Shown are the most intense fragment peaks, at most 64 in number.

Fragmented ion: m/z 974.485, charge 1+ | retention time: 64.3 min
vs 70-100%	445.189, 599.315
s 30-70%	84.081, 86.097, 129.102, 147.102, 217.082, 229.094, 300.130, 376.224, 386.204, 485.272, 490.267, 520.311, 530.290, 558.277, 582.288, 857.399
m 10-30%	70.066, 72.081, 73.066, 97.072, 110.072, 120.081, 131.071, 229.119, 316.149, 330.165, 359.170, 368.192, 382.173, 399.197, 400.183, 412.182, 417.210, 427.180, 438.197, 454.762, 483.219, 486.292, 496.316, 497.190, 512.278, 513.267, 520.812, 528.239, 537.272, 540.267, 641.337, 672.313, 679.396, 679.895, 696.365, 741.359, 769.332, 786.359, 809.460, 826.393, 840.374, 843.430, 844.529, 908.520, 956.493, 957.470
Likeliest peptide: SELDINNAV
Certainty: fairly confident, 90%
Formula: C40H67N11O17; Calculated mass: 973.4716 Da; Cleavages seen: 7 of 8; Neutral mass: 973.478 Da; Order taken from the database: S1-E2
Peak labels: 72.08 is imm(V), 86.10 is imm(L/I), 217.08 is b2, 300.13 is NNA internal, 330.17 is b3, 399.20 is y4-H2O, 400.18 is y4-NH3, 417.21 is y4, 427.18 is b4-H2O, 445.19 is b4, 513.27 is y5-NH3, 530.29 is y5, 540.27 is b5-H2O, 558.28 is b5, 672.31 is b6, 769.33 is b7-NH3, 786.36 is b7, 840.37 is b8-NH3, 857.40 is b8, 957.47 is parent-NH3

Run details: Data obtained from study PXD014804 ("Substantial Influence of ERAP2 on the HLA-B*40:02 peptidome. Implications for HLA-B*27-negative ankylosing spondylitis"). Origin (species): Homo sapiens. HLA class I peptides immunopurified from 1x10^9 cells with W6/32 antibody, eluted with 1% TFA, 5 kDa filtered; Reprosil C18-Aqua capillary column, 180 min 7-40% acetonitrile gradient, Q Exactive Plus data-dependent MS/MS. Experimental condition: strain: HMy2.C1R transfected with HLA-B*40:02; material: B lymphoblastoid cells; extract: HLA class I-bound peptides (W6/32 immunoaffinity, acid elution). No protease was used to prepare these peptides. Fragmented using HCD.